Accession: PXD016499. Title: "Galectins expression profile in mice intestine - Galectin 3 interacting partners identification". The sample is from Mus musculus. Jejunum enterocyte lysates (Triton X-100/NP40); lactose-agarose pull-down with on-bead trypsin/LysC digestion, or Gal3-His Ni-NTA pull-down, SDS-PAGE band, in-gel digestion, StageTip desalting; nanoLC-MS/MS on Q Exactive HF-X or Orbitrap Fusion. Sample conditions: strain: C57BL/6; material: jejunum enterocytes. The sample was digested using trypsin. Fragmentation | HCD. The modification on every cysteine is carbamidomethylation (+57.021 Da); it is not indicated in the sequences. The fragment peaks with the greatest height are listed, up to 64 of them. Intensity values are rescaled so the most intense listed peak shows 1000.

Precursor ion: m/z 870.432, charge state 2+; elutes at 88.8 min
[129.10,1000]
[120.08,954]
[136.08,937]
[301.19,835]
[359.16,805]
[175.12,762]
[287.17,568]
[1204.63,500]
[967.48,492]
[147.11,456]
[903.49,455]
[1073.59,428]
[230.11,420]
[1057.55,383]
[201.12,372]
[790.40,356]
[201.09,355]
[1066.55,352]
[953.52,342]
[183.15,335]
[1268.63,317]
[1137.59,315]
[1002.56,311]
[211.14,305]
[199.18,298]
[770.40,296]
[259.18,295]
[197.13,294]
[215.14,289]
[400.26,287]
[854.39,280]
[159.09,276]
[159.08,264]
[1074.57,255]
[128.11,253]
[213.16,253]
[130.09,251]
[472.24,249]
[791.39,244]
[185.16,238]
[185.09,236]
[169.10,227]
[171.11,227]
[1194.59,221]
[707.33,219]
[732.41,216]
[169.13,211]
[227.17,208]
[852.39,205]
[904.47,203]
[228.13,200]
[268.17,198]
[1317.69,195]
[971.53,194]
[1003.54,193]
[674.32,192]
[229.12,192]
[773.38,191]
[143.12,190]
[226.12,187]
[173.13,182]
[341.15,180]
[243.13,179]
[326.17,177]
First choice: SAAEIMAVLFFHTM[Oxidation]R
Probability: 0.80
Not ruled out: SAAEIMAVLFFH[Oxidation]TMR (0.15)
Observed mass: 1738.849 Da
Ion assignments under the best match: 120.08 imm(F), 159.08 b2, 175.12 y1, 230.11 b3, 341.15 b4-H2O, 359.16 b4, 472.24 b5, 674.32 b7, 707.33 y5, 773.38 b8, 790.40 y6-CH4SO, 791.39 y13²⁺, 854.39 y6, 903.49 y7-CH4SO, 967.48 y7, 1066.55 y8, 1073.59 y9-CH4SO, 1137.59 y9, 1204.63 y10-CH4SO, 1268.63 y10, 1317.69 b12